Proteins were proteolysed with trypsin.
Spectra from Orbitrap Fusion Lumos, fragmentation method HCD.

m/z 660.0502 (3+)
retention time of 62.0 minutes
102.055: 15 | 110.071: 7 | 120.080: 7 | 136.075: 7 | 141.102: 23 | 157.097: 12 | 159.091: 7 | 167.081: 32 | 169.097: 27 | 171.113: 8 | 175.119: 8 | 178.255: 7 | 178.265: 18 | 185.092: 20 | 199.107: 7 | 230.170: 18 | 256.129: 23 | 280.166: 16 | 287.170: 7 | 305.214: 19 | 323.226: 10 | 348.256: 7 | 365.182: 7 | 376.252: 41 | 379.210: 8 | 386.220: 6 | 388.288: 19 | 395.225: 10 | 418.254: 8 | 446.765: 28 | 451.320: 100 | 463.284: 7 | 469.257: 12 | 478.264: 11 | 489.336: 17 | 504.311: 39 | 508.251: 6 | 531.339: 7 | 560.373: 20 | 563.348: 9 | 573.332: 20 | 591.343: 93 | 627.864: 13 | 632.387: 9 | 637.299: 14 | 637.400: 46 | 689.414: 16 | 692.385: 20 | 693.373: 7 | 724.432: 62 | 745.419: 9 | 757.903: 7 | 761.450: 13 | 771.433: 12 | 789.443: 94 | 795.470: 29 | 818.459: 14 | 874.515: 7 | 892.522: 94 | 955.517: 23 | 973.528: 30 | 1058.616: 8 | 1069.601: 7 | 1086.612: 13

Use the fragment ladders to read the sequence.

Since the precursor at m/z 660.0502 has charge 3+, its neutral mass is 1977.129 Da.

From the C-terminus, the y series, with water plus one proton (19.018) as its origin:
y1 451.320: +432.302 = K(+304.21)
y2 637.400: +186.080 = W
y3 724.432: +87.032 = S
y4 795.470: +71.038 = A
y5 892.522: +97.052 = P
From the last y ion to the intact peptide (MH+): 1085.61 = a gap (residues unknown)

The b series is read from the N-terminus and starts from a proton (1.007):
b1 376.252: +375.245 = A with the terminal +304.21
b2 504.311: +128.059 = Q
b3 591.343: +87.032 = S
b5 789.443: +198.100 = a gap consistent with P + T
b7 973.528: +184.085 = a gap consistent with P + S
b8 1086.612: +113.084 = L/I

Putting the steps together: [+304.2071]-AQS<198.100><184.085>LPASWK[+304.2071]. This is not a full sequence. I and L are not distinguished.

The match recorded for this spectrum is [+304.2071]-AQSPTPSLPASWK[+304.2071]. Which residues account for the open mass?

PT weighs 198.100, for the gap of 198.100.
PS weighs 184.085, for the gap of 184.085.
Total: 1977.118 Da calculated, 1977.129 Da from the precursor.

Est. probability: 99%
Peak annotations: 141.102: int(PA-CO) | 157.097: int(SP-CO) | 159.091: imm(W) | 167.081: int(SP-H2O) | 169.097: int(PA) | 171.113: int(PT-CO) | 185.092: int(SP) | 199.107: int(PT) | 256.129: int(PAS) | 305.214: intact tag | 348.256: a1 | 376.252: b1 | 446.765: y5(2+) | 451.320: y1 | 504.311: b2 | 563.348: a3 | 573.332: b3-H2O | 591.343: b3 | 637.400: y2 | 724.432: y3 | 761.450: a5 | 771.433: b5-H2O | 789.443: b5 | 795.470: y4 | 874.515: y5-H2O | 892.522: y5 | 955.517: b7-H2O | 973.528: b7 | 1058.616: a8 | 1086.612: b8